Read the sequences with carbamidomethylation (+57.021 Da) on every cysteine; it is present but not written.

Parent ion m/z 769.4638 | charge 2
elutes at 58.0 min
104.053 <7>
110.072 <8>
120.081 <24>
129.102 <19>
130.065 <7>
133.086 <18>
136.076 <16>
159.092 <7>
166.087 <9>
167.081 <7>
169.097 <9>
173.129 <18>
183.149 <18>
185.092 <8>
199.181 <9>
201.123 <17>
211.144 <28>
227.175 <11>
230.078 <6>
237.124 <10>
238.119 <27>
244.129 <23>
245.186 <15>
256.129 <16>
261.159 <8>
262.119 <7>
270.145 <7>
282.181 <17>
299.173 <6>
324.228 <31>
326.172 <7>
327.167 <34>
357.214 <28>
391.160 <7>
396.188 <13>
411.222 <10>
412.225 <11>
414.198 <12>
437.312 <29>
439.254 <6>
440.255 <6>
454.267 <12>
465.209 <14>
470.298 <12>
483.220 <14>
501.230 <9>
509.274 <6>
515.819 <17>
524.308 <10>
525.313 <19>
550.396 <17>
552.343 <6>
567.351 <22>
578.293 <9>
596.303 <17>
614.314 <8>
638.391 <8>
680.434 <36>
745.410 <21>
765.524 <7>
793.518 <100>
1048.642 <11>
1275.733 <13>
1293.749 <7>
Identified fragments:
mz,ion
227.175,y2-H2O
238.119,internal PSA-H2O
244.129,b2
245.186,y2
256.129,internal PSA
324.228,internal PII
326.172,internal DPI
327.167,internal PSAA
414.198,internal PSAAS
437.312,internal PIIL
439.254,internal DPII
454.267,b4
501.230,internal PSAASS
515.819,b10-H2O^2+
550.396,internal PIILI
567.351,b5
680.434,b6
745.410,y8
765.524,a7
793.518,b7
1048.642,b10
1275.733,b13-H2O
1293.749,b13
Proposed peptide: KDPIILIPSAASSIL [almost certain, 99%]
Calculated mass: 1536.9127 Da; Explained intensity: 50%; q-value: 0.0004; From protein: Cell division control protein 73 (CDC73, Q06697); Residues: 236-250; Precursor neutral mass: 1536.913 Da; Specificity: one end was not made by the enzyme

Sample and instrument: The biological source of the sample is Saccharomyces cerevisiae. The study asks how glucose availability, via the Ras-cAMP-PKA pathway, regulates histone H3K4 trimethylation through phosphorylation of the demethylase Jhd2 by the PKA subunit Tpk2. Affinity purification-mass spectrometry of tagged Jhd2 and Tpk2 from yeast was used to find interacting proteins and to map Jhd2 phosphorylation sites (S321, S340). Sample conditions: material: affinity-purified protein complexes from cell lysate; medium: YPD rich medium; time: grown to OD600 1.0; extract: anti-FLAG or IgG bead affinity purification, on-bead trypsin digest. The proteins underwent trypsin digestion. Spectra were acquired by HCD fragmentation; the instrument was Q Exactive HF.